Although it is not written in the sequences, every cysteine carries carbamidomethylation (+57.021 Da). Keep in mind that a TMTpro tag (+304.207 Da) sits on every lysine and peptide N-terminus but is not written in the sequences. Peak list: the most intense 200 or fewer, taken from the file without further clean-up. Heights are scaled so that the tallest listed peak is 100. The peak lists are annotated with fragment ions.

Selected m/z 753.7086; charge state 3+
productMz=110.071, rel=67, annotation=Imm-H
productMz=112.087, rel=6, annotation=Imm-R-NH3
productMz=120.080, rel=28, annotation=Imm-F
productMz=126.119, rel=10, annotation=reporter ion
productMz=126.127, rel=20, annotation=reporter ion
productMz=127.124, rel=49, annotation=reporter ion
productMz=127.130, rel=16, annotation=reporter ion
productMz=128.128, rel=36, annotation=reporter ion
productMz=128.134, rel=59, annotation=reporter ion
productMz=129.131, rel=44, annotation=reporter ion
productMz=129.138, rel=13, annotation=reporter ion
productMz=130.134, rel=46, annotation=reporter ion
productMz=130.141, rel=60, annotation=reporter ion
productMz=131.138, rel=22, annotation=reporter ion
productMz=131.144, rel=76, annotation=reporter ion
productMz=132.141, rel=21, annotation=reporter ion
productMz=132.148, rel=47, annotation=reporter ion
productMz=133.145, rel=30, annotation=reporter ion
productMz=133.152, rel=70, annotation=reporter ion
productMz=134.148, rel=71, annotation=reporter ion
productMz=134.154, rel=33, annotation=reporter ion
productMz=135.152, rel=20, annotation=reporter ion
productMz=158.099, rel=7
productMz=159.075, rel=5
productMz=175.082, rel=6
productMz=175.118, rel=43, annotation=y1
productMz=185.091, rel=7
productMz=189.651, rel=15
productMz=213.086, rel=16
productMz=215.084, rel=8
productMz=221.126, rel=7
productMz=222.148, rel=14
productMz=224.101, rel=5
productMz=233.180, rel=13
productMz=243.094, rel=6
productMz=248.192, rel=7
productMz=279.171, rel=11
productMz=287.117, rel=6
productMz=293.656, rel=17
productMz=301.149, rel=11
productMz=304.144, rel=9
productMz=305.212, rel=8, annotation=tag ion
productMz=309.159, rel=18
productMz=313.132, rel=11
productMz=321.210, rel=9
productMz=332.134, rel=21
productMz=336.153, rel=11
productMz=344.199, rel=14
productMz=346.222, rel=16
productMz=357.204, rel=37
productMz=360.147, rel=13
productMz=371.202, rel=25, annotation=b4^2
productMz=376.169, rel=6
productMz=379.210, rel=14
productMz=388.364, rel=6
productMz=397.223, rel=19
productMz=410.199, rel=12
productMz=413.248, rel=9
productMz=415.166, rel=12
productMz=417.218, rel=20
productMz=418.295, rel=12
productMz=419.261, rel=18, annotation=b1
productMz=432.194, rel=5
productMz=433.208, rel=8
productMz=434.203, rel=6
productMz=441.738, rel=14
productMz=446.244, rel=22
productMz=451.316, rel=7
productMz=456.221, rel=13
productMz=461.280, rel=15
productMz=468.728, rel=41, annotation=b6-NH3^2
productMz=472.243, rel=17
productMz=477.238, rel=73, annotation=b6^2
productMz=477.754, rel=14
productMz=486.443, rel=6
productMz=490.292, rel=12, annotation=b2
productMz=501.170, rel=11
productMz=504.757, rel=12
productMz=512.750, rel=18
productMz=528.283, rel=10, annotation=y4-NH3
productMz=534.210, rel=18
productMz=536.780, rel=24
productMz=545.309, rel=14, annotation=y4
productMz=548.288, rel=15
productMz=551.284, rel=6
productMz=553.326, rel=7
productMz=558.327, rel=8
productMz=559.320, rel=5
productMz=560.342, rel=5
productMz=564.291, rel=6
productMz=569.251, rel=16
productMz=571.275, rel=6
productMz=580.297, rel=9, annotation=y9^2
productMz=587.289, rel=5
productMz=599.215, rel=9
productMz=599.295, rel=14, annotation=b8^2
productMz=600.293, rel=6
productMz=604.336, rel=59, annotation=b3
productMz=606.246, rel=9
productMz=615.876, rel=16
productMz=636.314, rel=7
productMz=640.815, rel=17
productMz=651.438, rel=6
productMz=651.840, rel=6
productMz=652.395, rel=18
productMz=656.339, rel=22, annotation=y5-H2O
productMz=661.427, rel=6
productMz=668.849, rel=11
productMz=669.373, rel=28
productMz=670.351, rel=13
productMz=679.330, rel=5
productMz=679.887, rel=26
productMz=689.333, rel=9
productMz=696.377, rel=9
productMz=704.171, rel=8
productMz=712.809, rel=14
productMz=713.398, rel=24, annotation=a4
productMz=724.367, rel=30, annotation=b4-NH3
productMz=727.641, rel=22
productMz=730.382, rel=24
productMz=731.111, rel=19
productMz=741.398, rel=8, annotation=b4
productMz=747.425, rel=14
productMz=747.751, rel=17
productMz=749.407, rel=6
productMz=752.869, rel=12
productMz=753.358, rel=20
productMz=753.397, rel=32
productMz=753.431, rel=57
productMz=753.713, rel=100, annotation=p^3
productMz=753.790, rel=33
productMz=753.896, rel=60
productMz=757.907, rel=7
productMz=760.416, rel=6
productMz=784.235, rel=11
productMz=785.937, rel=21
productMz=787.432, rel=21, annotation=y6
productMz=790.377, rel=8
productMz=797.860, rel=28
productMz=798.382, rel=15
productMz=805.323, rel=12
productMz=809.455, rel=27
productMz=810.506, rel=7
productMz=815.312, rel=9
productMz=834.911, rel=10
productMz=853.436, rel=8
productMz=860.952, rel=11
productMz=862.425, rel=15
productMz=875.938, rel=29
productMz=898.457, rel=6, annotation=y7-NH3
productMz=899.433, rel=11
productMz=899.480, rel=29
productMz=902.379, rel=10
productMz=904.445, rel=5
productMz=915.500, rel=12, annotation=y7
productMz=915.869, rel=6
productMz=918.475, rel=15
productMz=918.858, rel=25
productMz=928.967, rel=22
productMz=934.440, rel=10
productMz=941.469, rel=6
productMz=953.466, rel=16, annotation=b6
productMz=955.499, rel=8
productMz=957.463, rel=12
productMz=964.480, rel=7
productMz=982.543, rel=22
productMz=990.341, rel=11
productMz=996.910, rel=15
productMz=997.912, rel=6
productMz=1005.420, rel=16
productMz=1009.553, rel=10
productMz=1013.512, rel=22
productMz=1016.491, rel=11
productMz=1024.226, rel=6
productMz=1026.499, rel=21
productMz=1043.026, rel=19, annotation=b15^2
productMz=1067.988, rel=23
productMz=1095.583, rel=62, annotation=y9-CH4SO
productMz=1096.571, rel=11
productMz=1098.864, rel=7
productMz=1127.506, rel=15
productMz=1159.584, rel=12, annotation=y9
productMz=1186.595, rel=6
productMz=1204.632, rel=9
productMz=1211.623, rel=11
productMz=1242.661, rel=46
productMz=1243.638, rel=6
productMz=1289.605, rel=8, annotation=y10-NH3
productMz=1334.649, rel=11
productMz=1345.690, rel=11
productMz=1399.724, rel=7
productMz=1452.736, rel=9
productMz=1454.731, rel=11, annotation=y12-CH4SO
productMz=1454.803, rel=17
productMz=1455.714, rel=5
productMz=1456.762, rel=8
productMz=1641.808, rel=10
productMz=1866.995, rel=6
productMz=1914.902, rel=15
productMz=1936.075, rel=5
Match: NANHPDFPM[Oxidation]QIEQLER, probability 0.95
Mods: oxidation on M9
Explained intensity: 43%
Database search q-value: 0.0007
Species: Homo sapiens
Neutral mass: 2258.104 Da
Order not shown by the fragments: P5-D6, I11-E12, Q13-E15

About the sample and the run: organism=Homo sapiens. Conditions of this sample: run type: fraction series; material: spinal cord tissue; extract: high-pH reversed-phase peptide fraction; fraction: 49. The digesting enzyme was trypsin. Setup: Orbitrap Astral, HCD.